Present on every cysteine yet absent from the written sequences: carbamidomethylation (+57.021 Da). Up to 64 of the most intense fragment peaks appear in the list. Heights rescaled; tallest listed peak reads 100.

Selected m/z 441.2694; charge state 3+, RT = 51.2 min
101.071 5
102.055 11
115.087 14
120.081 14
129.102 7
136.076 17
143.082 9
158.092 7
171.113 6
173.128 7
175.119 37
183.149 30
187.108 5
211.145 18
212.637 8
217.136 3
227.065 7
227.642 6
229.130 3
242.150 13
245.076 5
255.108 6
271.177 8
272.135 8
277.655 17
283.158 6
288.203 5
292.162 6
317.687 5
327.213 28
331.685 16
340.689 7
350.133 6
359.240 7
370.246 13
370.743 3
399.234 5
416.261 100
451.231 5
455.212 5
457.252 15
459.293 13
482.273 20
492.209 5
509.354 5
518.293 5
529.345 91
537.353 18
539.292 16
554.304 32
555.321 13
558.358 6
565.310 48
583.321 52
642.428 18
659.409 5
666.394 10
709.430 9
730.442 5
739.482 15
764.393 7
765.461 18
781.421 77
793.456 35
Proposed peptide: DRPLTPLLGALR
Est. probability: 99%
Modifications: none
Elemental formula: C59H104N18O16
Mass error: -1.1 ppm
Explained intensity: 59%
Bonds covered: 9 of 11
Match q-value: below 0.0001
Protein: 3-phosphoshikimate 1-carboxyvinyltransferase (aroA, Q0RD35)
Organism: Frankia alni
Neutral mass: 1320.786 Da
Residues whose order the peaks leave open: D1-R2, P3-L4
Peaks accounted for:
158.092 y1-NH3+
171.113 internal-LG
175.119 y1+
183.149 internal-PL-CO
211.145 internal-PL
242.150 internal-LGA
255.108 b2-NH3+
271.177 y2-NH3+
272.135 b2+
283.158 b5-H2O++
288.203 y2+
292.162 b5++
331.685 b6-H2O++
340.689 b6++
359.240 y3+
370.246 y7++
399.234 y4-NH3+
416.261 y4+
482.273 b4+
529.345 y5+
555.321 a5+
565.310 b5-H2O+
583.321 b5+
642.428 y6+
739.482 y7+
765.461 a7+
793.456 b7+
Probably co-isolated: AAADYVATVLQAK, 3+, precursor 440.91. Ions: b2+ 143.082, y4+ 459.293, b5+ 492.209, y5+ 558.358, y6+ 659.409, y7+ 730.442

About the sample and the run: The sample material stems from Frankia alni ACN14a. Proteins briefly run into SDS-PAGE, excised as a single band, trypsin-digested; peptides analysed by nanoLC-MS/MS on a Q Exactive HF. Experimental condition: strain: ACN14a. Digestion of the proteins employed trypsin.